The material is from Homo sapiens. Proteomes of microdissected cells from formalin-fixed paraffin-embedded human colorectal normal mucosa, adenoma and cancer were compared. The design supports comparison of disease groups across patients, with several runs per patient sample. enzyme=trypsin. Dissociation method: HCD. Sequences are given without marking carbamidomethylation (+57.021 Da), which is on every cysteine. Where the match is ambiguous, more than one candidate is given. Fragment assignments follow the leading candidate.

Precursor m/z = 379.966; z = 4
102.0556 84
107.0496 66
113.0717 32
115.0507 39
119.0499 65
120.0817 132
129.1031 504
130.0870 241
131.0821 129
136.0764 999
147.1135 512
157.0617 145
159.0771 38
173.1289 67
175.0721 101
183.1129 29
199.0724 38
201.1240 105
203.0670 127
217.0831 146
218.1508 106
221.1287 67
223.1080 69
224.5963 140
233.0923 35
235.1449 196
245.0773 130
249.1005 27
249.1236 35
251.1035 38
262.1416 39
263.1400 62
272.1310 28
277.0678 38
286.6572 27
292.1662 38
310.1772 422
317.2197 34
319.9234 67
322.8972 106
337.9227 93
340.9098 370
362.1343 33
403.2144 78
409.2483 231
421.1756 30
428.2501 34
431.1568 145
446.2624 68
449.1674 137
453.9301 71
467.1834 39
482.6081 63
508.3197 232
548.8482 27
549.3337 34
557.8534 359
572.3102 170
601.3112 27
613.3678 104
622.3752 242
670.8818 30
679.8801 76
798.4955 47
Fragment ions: 102.0556 immonium E; 129.1031 y1-H2O; 130.0870 y1-NH3; 131.0821 a2; 147.1135 y1; 159.0771 b2; 201.1240 y2-NH3; 218.1508 y2; 317.2197 y3; 428.2501 y4-H2O; 446.2624 y4; 482.6081 y13^3+; 508.3197 y9^2+; 548.8482 y10-H2O^2+; 557.8534 y10^2+; 613.3678 y11-H2O^2+; 622.3752 y11^2+; 670.8818 y12-H2O^2+
Ranked matches: {"ASDEVTRLAKEVAK": "firm"}
Formula: C64H113N19O23 | Calculated mass: 1515.8257 Da | Explained intensity: 36% | Bond coverage: 9 of 13 | Source protein: Vinculin (VCL, P18206) | Position in protein: 1025-1038 | Residues whose order the peaks leave open: T6-K10